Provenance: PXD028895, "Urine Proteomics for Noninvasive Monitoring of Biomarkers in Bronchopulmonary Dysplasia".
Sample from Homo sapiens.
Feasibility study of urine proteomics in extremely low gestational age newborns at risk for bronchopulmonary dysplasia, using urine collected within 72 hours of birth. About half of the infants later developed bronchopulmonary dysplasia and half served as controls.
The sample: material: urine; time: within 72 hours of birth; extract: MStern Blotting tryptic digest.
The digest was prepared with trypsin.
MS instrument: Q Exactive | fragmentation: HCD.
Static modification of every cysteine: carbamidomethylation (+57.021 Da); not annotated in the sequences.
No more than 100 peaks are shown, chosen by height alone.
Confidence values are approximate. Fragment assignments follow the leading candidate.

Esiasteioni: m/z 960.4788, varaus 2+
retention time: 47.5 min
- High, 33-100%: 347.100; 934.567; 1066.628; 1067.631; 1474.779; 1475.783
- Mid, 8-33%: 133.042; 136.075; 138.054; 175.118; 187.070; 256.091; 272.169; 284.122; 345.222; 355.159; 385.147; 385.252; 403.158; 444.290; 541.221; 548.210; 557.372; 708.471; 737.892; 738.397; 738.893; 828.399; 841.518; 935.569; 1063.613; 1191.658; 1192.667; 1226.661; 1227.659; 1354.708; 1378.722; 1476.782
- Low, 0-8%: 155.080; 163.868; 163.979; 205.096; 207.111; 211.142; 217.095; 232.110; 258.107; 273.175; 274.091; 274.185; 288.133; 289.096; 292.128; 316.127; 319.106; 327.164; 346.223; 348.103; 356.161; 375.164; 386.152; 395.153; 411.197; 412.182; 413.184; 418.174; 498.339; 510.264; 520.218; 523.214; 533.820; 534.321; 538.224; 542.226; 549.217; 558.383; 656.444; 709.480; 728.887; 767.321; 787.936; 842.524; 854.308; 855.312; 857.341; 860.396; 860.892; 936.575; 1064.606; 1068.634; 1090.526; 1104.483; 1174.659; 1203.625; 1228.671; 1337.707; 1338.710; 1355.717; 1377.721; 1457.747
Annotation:
175.118,y1 +R
272.169,y2 +P
385.252,y3 +I
498.339,y4 +L
708.471,y6 +PI
934.567,y8 +PE
1063.613,y9 +E
1191.658,y10 +Q
1377.721,y12 +GE
1474.779,y13 +P
737.892,y13++
187.070,b2 +GE
347.100,b3 +C
857.341,b8
1457.747,y13-NH3
728.887,y13-H2O++
319.106,a3
155.080,PG internal
211.142,PI internal
258.107,EQ internal
284.122,PGE internal
355.159,QEP internal
412.182,PGEQ internal
541.221,PGEQE internal
133.042,C(cam) immonium
273.175,y2 isotope
348.103,b3 isotope
356.161,QEP internal isotope
413.184,PGEQ internal isotope
542.226,PGEQE internal isotope
709.480,y6 isotope
738.397,y13++ isotope
738.893,y13++ 2nd isotope
935.569,y8 isotope
936.575,y8 2nd isotope
1192.667,y10 isotope
1378.722,y12 isotope
1475.783,y13 isotope
1476.782,y13 2nd isotope
Match: GECVPGEQEPEPILIPR
Confidence in the match: probable, 90%
Modified residues: only the fixed ones
Formula: C83H134N22O28S
Theoretical neutral mass: 1918.9459 Da
Precursor mass error: -1.5 ppm
Neutral mass: 1918.943 Da